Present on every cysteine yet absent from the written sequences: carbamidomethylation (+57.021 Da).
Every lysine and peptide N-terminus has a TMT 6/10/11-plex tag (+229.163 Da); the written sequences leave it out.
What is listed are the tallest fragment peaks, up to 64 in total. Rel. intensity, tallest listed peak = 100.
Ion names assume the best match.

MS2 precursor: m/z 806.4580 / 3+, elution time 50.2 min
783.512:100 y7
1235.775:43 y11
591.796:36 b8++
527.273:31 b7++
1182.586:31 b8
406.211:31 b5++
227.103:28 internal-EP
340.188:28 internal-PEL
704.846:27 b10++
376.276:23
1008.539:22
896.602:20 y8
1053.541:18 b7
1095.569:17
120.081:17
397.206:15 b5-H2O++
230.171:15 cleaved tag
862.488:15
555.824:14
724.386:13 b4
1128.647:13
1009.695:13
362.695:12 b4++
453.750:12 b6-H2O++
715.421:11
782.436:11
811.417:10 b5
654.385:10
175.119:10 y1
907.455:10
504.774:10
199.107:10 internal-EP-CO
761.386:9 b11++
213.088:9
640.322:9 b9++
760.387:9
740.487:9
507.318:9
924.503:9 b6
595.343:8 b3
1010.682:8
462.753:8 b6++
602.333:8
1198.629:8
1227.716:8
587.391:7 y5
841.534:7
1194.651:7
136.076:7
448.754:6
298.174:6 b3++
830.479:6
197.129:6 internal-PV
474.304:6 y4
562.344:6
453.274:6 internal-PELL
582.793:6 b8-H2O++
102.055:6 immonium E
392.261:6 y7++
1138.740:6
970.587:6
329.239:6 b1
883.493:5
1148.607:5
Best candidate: VEHESLEEPELLPVILSVR
Probability: 99%
Calculated mass: 2416.3416 Da
Precursor mass error: +4.4 ppm
Matched intensity: 65%
Cleavages seen: 14 of 18
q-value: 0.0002
From protein: Nectin cell adhesion molecule 2 (Nectin2, Q5FVC5)
Protein's organism: Rattus norvegicus
Neutral mass: 2416.352 Da
Residues whose order the peaks leave open: E2-H3, P13-V14, L16-V18

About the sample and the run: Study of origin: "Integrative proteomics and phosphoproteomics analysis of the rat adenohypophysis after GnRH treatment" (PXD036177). The sample was taken from Rattus norvegicus. Recorded for this sample: material: adenohypophysis; multiplexed conditions: negative control and GnRH (gonadorelin) treated. Proteins were cut into peptides with trypsin. Acquisition details: instrument Q Exactive HF, fragmentation HCD.